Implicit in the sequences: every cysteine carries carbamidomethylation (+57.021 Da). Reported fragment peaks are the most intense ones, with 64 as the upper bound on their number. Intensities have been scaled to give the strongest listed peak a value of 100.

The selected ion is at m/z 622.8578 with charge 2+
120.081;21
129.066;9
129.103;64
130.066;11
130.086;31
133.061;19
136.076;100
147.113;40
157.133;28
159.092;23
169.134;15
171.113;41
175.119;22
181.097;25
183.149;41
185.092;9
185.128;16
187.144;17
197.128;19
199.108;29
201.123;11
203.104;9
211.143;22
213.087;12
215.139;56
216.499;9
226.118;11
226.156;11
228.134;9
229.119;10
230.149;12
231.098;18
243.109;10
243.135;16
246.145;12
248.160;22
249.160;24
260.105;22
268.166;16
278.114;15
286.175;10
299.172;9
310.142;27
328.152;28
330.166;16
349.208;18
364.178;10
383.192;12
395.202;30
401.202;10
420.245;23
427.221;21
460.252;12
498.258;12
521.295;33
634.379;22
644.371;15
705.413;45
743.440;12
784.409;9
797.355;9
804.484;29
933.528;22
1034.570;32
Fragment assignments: 147.113: y1, 248.160: y2, 349.208: y3, 420.245: y4, 521.295: y5, 634.379: y6, 705.413: y7, 804.484: y8, 933.528: y9, 1034.570: y10, 211.143: b2, 129.103: y1-H2O, 130.086: y1-NH3, 230.149: y2-H2O, 183.149: a2, 268.166: internal ALT-H2O, 286.175: internal ALT, 310.142: internal PTE-H2O, 328.152: internal PTE, 330.166: internal TEV, 401.202: internal TEVA, 427.221: internal PTEV, 498.258: internal PTEVA
Best hit: LPTEVALTATTK
ID confidence: 0.99
Modified residues: none
Formula: C55H97N13O19
Error: -1.1 ppm
Share of listed intensity explained: 43%
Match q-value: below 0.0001
From protein: TIM-barrel domain-containing protein (PMI0151, B4EU89)
Neutral mass: 1243.701 Da
Residues the ladder does not order: L1-P2

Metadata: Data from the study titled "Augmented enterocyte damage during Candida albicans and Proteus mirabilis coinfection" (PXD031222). The study covers Candida albicans and Proteus mirabilis HI4320. Sample details: strain: HI4320; medium: KBM cell culture medium; treatment: none (unconditioned medium); time: 5 h. Proteolytic enzyme: trypsin. The instrument in this experiment was Q Exactive HF.